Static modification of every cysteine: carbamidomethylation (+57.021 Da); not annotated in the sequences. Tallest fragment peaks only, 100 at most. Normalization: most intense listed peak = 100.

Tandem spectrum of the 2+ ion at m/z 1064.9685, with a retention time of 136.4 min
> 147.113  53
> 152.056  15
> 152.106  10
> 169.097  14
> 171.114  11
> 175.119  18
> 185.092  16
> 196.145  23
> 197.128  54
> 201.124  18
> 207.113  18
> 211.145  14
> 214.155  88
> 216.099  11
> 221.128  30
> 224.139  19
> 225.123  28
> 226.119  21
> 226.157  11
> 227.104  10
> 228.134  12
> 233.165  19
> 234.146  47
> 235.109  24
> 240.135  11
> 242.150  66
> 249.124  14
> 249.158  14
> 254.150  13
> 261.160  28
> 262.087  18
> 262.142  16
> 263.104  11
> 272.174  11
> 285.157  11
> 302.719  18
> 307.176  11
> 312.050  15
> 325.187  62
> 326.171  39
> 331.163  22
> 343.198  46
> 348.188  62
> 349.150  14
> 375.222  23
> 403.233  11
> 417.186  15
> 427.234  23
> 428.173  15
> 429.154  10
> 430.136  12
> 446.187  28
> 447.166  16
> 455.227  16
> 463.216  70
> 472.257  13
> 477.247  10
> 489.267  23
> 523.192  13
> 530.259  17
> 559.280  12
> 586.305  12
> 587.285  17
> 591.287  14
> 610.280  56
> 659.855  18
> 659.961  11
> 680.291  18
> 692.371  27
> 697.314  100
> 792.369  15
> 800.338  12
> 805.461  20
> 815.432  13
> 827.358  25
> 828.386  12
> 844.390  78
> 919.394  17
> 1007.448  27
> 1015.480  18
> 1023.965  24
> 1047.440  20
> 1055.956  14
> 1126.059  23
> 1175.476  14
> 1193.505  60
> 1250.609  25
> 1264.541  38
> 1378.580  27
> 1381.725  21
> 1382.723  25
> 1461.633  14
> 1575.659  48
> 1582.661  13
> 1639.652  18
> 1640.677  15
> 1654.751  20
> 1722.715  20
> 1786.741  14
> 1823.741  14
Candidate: QLTFGGM(+15.99)NAEGYFSFDNSK (99%)
Elemental formula: C94H133N23O32S
Calculated monoisotopic mass: 2127.9208 Da
Matched intensity: 56%
Cleavages seen: 15 of 18
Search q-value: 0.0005
Species: Caenorhabditis elegans
Observed mass: 2127.922 Da
Residues whose order the peaks leave open: Q1-L2, G6-M7, E10-G11
Interpreted peaks:
y1 147.113
internal FS-CO 207.113
a2 214.155
internal TF-CO 221.128
b2-H2O 224.139
b2-NH3 225.123
y2 234.146
internal FS 235.109
b2 242.150
internal TF 249.124
internal M(+15.99)N 262.087
internal FD 263.104
b3-H2O 325.187
b3-NH3 326.171
y3-NH3 331.163
b3 343.198
y3 348.188
y4-NH3 446.187
y4 463.216
b4-H2O 472.257
b5-NH3 530.259
b6-H2O 586.305
b6-NH3 587.285
y5 610.280
y6-NH3 680.291
y6 697.314
y7-NH3 827.358
y7 844.390
b9-NH3 919.394
y8 1007.448
b10-H2O 1047.440
p-H2O++ 1055.956
y10 1193.505
y11 1264.541
y12 1378.580
y13-CH4SO 1461.633
y14 1582.661
y15 1639.652
y16 1786.741

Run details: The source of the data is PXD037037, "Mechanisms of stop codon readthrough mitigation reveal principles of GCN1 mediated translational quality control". The study's record names Caenorhabditis elegans and Homo sapiens. Proteins were cut into peptides with trypsin. Acquisition: HCD on Q Exactive HF.